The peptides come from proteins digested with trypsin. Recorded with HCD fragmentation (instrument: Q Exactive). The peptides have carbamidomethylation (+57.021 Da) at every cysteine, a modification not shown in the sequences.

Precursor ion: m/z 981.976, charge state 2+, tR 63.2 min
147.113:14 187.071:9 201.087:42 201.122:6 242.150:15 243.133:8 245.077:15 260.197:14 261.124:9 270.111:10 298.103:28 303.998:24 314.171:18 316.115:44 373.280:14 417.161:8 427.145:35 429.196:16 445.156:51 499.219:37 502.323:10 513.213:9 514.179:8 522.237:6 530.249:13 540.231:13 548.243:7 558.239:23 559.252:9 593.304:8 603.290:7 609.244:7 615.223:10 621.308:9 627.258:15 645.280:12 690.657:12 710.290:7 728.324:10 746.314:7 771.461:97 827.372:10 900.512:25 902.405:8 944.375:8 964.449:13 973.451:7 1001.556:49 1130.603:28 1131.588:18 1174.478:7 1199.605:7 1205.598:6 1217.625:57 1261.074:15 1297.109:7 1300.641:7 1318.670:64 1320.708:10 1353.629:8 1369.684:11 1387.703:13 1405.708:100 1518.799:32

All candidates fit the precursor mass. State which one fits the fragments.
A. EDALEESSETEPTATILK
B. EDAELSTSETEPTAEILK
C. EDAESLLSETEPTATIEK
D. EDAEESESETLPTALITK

B fits best.

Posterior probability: 0.99
Fragment assignments: 147.113: y1, 187.071: internal DA, 201.087: internal AE, 201.122: internal LS, 243.133: internal EL, 245.077: b2, 260.197: y2, 298.103: b3-H2O, 314.171: internal AEL, 316.115: b3, 373.280: y3, 417.161: a4, 427.145: b4-H2O, 429.196: internal DAEL, 445.156: b4, 502.323: y4, 530.249: a5, 540.231: b5-H2O, 558.239: b5, 627.258: b6-H2O, 645.280: b6, 746.314: b7, 771.461: y7, 900.512: y8, 944.375: b9-H2O, 973.451: p-NH3++, 1001.556: y9, 1130.603: y10, 1174.478: b11-H2O, 1199.605: y11-H2O, 1217.625: y11, 1318.670: y12, 1387.703: y13-H2O, 1405.708: y13, 1518.799: y14